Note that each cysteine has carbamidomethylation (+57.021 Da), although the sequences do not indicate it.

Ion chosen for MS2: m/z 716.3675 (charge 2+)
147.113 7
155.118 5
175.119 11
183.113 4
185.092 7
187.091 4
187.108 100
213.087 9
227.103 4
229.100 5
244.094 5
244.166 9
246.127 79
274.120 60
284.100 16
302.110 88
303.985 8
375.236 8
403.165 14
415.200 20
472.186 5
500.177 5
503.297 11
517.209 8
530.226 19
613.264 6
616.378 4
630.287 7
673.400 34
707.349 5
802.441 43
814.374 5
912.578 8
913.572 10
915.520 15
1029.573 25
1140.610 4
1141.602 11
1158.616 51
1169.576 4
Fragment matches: y1 +R (175.119) | y3 +SL (375.236) | y4 +Q (503.297) | y5 +L (616.378) | y6 +G (673.400) | y7 +E (802.441) | y8 +L (915.520) | y9 +N (1029.573) | y10 +E (1158.616) | b2 +CI (274.120) | b3 +E (403.165) | b4 +N (517.209) | b5 +L (630.287) | y10-H2O (1140.610) | y10-NH3 (1141.602) | b4-NH3 (500.177) | b5-NH3 (613.264) | a2 (246.127) | prec-H2O++ (707.349) | internal EN (244.094)
First choice: CIENLEGLQSLR - 0.99
Share of listed intensity explained: 55%
Bond coverage: 9 of 11
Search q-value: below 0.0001
Source protein: Protein phosphatase 1 regulatory subunit 7 (PPP1R7, Q3T0W4)
Protein positions: 112-123
Stretches of unproven order: C1-I2, S10-L11

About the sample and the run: The sample was prepared from Bos taurus. Sample conditions: material: testes parenchyma. Proteolysis was carried out with trypsin. Precursors were fragmented using HCD; instrument: Q Exactive.